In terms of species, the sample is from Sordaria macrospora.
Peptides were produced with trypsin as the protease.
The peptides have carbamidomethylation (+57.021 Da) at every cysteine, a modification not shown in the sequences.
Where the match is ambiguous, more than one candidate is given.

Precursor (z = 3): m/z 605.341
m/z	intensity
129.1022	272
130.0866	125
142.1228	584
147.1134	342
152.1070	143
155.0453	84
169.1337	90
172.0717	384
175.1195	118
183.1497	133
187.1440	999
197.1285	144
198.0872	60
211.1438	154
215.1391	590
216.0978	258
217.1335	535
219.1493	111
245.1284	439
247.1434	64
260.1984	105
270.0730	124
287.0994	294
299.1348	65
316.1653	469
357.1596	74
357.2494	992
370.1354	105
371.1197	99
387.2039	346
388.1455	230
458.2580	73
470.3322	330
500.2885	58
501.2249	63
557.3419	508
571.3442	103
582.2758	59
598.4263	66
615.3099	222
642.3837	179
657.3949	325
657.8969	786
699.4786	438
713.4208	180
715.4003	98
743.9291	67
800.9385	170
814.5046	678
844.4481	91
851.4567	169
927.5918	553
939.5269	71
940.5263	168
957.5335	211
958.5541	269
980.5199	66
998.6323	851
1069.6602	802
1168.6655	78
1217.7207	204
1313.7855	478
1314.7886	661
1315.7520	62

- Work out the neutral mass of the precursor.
  M = (m/z − 1.00728) × 3 = 1813.001 Da.

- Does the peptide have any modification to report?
  No modifications to list.

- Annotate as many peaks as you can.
  m/z 187.1440: a2
m/z 357.2494: y3
m/z 998.6323: y9
m/z 1069.6602: y10
m/z 814.5046: y7
m/z 1314.7886: y12 isotope
m/z 215.1391: b2
m/z 927.5918: y8
m/z 217.1335: int PF-CO
m/z 1313.7855: y12
m/z 316.1653: int PFA
m/z 245.1284: int PF
m/z 699.4786: y6
m/z 172.0717: int NG
m/z 387.2039: int PFAA
m/z 147.1134: y1
m/z 470.3322: y4
m/z 657.3949: y12++
m/z 287.0994: int NGD
m/z 129.1022: y1-H2O
m/z 216.0978: int TN
m/z 388.1455: int TNGD
m/z 615.3099: int PFAALD
m/z 211.1438: int LP
m/z 197.1285: b2-H2O
m/z 183.1497: int LP-CO
m/z 130.0866: y1-NH3
m/z 260.1984: y2
m/z 458.2580: int LDTK
m/z 598.4263: y5
m/z 501.2249: b5
m/z 198.0872: int TN-H2O
m/z 500.2885: int PFAAL

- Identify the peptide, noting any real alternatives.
  #1 ITNGDPFAALDTKLPLK	0.99

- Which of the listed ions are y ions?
  y1, y2, y3, y4, y5, y6, y7, y8, y9, y10 and y12.